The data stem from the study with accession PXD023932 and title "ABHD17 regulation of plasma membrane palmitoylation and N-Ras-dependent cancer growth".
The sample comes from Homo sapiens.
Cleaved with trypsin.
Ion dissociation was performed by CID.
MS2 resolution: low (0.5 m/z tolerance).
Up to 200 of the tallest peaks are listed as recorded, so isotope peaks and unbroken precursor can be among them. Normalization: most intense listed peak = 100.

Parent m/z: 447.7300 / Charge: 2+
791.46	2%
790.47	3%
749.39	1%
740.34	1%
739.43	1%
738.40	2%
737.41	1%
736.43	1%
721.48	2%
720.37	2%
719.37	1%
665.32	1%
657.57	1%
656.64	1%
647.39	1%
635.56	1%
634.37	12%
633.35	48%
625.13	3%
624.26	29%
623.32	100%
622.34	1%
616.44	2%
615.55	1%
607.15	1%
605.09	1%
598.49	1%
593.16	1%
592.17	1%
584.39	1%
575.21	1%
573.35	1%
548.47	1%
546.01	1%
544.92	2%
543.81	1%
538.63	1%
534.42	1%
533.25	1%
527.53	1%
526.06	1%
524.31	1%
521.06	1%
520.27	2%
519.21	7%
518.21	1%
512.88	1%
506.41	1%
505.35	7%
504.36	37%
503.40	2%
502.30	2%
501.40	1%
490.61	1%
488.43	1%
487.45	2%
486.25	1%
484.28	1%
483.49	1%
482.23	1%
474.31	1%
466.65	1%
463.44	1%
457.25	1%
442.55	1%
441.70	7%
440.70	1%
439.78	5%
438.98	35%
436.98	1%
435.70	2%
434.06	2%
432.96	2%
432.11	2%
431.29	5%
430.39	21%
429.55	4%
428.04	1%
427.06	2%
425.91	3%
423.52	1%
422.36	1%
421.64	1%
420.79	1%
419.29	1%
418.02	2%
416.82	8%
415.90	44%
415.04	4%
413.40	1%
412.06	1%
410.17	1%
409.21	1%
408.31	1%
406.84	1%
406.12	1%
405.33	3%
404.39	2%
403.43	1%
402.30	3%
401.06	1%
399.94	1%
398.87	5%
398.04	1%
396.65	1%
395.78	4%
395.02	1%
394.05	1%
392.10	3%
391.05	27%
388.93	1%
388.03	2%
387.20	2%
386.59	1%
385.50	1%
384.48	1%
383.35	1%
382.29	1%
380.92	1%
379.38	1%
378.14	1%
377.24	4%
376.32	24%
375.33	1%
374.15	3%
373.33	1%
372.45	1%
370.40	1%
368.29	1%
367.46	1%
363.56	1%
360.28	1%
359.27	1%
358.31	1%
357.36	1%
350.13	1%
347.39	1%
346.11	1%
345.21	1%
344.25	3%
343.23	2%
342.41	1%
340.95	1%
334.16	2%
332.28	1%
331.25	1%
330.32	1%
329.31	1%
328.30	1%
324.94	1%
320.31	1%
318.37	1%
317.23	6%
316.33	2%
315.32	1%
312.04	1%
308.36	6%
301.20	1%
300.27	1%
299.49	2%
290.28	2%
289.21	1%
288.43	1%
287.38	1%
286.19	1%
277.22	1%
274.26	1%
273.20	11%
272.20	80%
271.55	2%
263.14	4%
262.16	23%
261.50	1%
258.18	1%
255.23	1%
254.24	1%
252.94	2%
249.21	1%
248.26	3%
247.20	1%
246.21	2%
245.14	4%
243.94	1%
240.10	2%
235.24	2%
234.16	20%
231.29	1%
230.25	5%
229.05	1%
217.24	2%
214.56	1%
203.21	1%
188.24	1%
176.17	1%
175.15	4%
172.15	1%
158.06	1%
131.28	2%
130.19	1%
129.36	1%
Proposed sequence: (ac)-MAFQLSR (fairly high)
Mods: acetylation on the N-terminus; Precursor error: +2.8 ppm; Matched intensity: 17%; Bonds covered: 2 of 6; Source protein: Isoform 6 of Cytosolic acyl coenzyme A thioester hydrolase (ACOT7, O00154-6)
What each peak is: 175.15 (y1), 217.24 (a2), 262.16 (y2), 374.15 (b3-H2O), 375.33 (b3-H2O isotope), 438.98 (prec-H2O 2+), 633.35 (b5), 634.37 (b5 isotope)